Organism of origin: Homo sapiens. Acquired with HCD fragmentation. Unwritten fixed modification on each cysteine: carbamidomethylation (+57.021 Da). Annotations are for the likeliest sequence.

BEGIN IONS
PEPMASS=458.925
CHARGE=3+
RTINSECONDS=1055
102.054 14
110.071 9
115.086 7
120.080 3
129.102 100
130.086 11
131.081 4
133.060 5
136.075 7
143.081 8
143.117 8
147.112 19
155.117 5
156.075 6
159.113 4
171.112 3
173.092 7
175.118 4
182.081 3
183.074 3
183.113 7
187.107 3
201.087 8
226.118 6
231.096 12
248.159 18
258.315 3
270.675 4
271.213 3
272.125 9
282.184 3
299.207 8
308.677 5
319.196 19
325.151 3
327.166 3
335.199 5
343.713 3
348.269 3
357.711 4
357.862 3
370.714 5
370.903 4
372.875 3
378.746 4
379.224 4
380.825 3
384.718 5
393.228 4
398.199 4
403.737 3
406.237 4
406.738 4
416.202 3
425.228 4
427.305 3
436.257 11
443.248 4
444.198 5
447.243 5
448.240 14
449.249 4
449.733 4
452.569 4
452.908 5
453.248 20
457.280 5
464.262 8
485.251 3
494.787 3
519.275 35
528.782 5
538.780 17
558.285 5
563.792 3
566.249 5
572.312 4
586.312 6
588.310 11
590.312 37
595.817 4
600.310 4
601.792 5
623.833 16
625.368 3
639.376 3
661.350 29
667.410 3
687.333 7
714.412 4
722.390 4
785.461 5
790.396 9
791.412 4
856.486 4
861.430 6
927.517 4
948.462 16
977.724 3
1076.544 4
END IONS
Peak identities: 102.054 = Imm-E | 115.086 = int AA-CO | 129.102 = y1-H2O | 130.086 = y1-NH3 | 143.081 = int AA | 143.117 = int AV-CO | 147.112 = y1 | 171.112 = int AV | 173.092 = int AT | 183.074 = int AE-H2O | 183.113 = b2-NH3 | 201.087 = int AE | 248.159 = y2 | 271.213 = a3 | 272.125 = int AEA | 282.184 = b3-NH3 | 299.207 = b3 | 319.196 = y3 | 357.711 = b7++ | 384.718 = b8-NH3++ | 393.228 = b8++ | 427.305 = b4 | 448.240 = y4 | 453.248 = parent-NH3+++ | 464.262 = b10++ | 519.275 = y5 | 528.782 = b11++ | 538.780 = y11++ | 588.310 = y12++ | 590.312 = y6 | 623.833 = y13++ | 661.350 = y7 | 714.412 = b7 | 785.461 = b8 | 790.396 = y8 | 856.486 = b9 | 861.430 = y9 | 927.517 = b10 | 948.462 = y10 | 1076.544 = y11
Suggested sequence: KAVKSAEAAAEATK (prob. 0.99)
Calculated mass: 1373.7514 Da | Protein's organism: Homo sapiens | Measured neutral mass: 1373.753 Da | Stretches of unproven order: none